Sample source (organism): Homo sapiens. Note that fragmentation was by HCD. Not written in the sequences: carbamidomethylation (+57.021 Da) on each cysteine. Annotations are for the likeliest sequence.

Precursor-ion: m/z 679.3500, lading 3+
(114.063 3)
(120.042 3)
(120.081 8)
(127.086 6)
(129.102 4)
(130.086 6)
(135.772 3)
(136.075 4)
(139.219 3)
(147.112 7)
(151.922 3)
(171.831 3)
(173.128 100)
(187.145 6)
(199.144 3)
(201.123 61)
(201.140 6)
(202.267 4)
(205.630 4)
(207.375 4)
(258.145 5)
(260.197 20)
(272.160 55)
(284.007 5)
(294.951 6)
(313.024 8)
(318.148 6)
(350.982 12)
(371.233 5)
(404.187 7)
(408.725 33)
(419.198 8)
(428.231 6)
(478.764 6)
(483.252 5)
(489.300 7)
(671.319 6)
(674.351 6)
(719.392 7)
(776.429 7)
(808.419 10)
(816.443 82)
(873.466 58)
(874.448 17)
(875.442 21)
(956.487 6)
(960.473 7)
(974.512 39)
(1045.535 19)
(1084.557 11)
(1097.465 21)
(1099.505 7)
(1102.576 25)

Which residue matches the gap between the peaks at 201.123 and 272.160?
The separation is 71.037, consistent with alanine (A) at residue mass 71.037.

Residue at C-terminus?
K, that is, lysine.

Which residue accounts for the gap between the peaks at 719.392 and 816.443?
Subtraction gives 97.051, which matches the residue mass of proline (P) (97.053).

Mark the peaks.
147.11 = y1 +K | 260.20 = y2 +I | 489.30 = y4 +TQ | 719.39 = y6 +TE | 816.44 = y7 +P | 408.73 = y7^2 | 873.47 = y8 +G | 974.51 = y9 +T | 1102.58 = y11 +GA | 201.12 = b2 +SL | 272.16 = b3 +A | 674.35 = b7 | 129.10 = y1-H2O | 130.09 = y1-NH3 | 371.23 = y3-NH3 | 428.23 = y8-H2O^2 | 1084.56 = y11-H2O | 808.42 = y16-H2O^2 | 173.13 = a2 | 318.15 = int(GLM[+15.9949]) | 419.20 = int(TGLM[+15.9949])

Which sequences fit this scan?
SLAMTGLM[+15.9949]LGATGPTETQIK (0.90) / SLAM[+15.9949]TGLMLGATGPTETQIK (0.10)
Localization is not certain.

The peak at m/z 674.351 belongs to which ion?
The peak at m/z 674.351 is the ion b7, which here means the first 7 residues (SLAMTGL), charge 1+.

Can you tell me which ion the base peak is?
m/z 173.128 represents a2, namely the first 2 residues (SL), charge 1+, minus CO.

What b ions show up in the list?
b2, b3 and b7.

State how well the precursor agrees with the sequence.
The calculated m/z equals 679.3516; accordingly, the error equals -2.4 ppm.